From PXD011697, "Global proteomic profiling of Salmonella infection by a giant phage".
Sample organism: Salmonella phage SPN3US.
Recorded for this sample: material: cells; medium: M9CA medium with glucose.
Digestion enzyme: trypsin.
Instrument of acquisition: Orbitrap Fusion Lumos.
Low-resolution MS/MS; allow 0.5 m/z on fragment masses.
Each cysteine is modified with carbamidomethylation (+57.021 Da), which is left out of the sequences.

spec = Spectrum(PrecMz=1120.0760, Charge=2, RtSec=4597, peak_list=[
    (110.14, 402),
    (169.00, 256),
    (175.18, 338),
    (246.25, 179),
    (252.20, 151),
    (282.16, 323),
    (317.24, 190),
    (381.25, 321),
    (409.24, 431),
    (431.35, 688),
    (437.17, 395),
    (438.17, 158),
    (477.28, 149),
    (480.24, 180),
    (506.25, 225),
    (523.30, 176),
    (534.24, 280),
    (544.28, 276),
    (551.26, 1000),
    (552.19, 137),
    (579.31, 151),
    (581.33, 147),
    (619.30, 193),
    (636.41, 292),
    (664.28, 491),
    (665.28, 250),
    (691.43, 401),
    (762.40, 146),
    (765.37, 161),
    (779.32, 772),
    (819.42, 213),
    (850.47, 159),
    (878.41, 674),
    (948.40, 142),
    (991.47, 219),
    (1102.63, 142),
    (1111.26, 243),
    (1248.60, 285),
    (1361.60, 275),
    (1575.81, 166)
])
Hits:
  QTLHALFRDIPAPDAEAM[Oxidation]AR - 90%
Precursor error: +7.1 ppm | Precursor neutral mass: 2238.137 Da
Ion assignments:
- 110.14: Imm-H
- 175.18: y1
- 246.25: y2
- 480.24: b4
- 523.30: a5
- 534.24: b5-17
- 551.26: b5
- 552.19: b5 13C
- 579.31: y11(2+)
- 636.41: a6
- 664.28: y6
- 665.28: y6 13C
- 779.32: y7
- 1111.26: p-18(2+)
- 1575.81: b14 or y14